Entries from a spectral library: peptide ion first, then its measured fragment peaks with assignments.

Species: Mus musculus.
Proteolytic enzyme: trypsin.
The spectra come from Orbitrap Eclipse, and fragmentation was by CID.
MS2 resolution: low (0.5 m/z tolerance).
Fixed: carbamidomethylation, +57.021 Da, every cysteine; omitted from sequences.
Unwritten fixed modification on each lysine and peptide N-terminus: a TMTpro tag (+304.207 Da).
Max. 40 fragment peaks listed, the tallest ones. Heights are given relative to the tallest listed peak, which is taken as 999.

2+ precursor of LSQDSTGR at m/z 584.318
303.2 62
418.3 84 b1
420.3 400 y4
535.9 32
538.7 38
544.5 30
549.0 40
552.5 399
557.4 50
558.1 54
561.3 25
562.2 46
562.9 40
566.1 29
569.4 25
572.7 69
573.5 42
575.5 212 precursor-H2O(2+)
578.0 61
725.1 40
725.7 25
748.5 506 b4
750.3 112 y7
796.3 28
835.5 26 b5
863.4 32
864.5 55
865.5 101
936.5 134 b6
938.5 33
990.6 40
993.5 62 b7
1006.5 36
1007.4 101
1008.5 999
1009.5 70
1011.5 60
1012.5 44
1013.5 133
1037.4 43
Estimated probability: 0.98

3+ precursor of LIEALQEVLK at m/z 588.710
258.0 45
366.5 57
388.1 50
422.5 59
423.0 198 b5(2+)
423.4 44
450.5 58
451.4 999 y1
460.9 52 y5(2+)
466.8 90
475.2 121
476.0 146
482.8 58
486.9 63 b6(2+)
503.7 51
532.4 574
538.7 61
539.1 49
539.6 102
544.8 53
551.4 749 b7(2+)
552.0 45
564.5 763 y2
571.4 51
572.5 50
574.3 90
574.9 66
579.5 210
580.2 56
600.9 552 b8(2+)
601.4 63
634.4 85
656.7 52
657.4 964 b9(2+)
658.0 49
660.4 48 b3
663.5 55 y3
731.5 123 b4
792.7 46 y4
844.5 208 b5
Estimated probability: 0.99

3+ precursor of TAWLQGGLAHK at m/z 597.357
294.7 233 y2(2+)
330.3 114 y3(2+)
386.9 50 y4(2+)
388.6 160
418.3 88
444.0 149 y6(2+) or b5-H2O(2+)
451.4 571 y1
477.4 57 b2
481.4 74 b6(2+)
499.2 55
507.8 67 y7(2+)
509.9 342 b7(2+)
534.3 69
564.4 51 y8(2+)
566.3 74 b8(2+)
567.3 50
576.3 130
588.4 535 y2
591.4 95 precursor-H2O(3+)
656.5 64
659.6 226 y3
663.4 224 b3
670.4 289 b10(2+)
679.3 82
743.4 55
772.5 48 y4
776.5 256 b4
780.1 58
780.9 55
806.8 62
815.7 999
816.6 149
817.0 160
817.5 292
818.4 371
886.6 97 y6
904.6 148 b5
1018.6 222 b7
1131.6 117 b8
1202.7 246 b9
Estimated probability: 0.99

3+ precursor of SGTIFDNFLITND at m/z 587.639
248.0 133 y2
322.9 118
323.4 102
332.1 311 y3-NH3 or b4(2+)
349.1 383 y3
397.0 159
405.9 128
451.7 397
456.1 104
462.3 158 y4
471.9 148
505.2 192
520.1 207
543.6 108
549.3 103
550.6 473 b3
552.2 101
564.2 191
567.1 213
569.2 103
571.0 111
575.3 435 y5
576.2 159 y5 13C
578.4 250
578.9 194
593.9 261 b8(2+)
637.3 176
649.7 112
650.4 897 b9(2+)
663.5 887 b4
679.0 126
698.0 242 b10-H2O(2+)
706.9 999 b10(2+)
717.8 108
722.4 172 y6
748.6 364 b11-H2O(2+)
757.6 268 b11(2+)
815.5 188
1098.7 140 y9
1186.7 104 b8
Estimated probability: 0.99